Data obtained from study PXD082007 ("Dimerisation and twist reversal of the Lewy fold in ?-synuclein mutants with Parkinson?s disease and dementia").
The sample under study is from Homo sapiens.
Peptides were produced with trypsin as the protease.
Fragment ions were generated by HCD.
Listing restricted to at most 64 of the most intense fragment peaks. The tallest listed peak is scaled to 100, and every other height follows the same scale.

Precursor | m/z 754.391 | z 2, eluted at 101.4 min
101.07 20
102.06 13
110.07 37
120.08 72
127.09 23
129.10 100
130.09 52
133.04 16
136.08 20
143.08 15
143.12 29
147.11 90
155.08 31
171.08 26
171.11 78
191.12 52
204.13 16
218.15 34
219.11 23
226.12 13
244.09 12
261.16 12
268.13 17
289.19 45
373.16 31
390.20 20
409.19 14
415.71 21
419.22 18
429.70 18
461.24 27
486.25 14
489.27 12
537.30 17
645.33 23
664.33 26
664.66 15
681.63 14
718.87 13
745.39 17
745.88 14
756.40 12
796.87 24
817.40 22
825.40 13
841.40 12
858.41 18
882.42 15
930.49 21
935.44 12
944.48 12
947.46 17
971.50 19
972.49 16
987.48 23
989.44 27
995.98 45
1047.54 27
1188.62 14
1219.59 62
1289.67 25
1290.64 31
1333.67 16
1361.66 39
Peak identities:
ion	m/z
Imm-E	102.06
Imm-F	120.08
y1-H2O	129.10
y1-NH3	130.09
int(AA)	143.08
int(IG-CO)	143.12
y1	147.11
int(IG)	171.11
a2	191.12
y2	218.15
b2	219.11
int(GDA)	244.09
y3	289.19
y5	461.24
y10²⁺	537.30
y12²⁺	645.33
y13²⁺	718.87
precursor-H2O²⁺	745.39
precursor-NH3²⁺	745.88
b9	1047.54
y11	1188.62
b11	1219.59
y12	1289.67
b12	1290.64
a13	1333.67
b13	1361.66
Sequence: AFTDTERLIGDAAK
How sure: 0.99
Formula: C65H106N18O23
Theoretical neutral mass: 1506.7678 Da
Share of listed intensity explained: 56%
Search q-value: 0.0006
Cleavage: one end was not made by the enzyme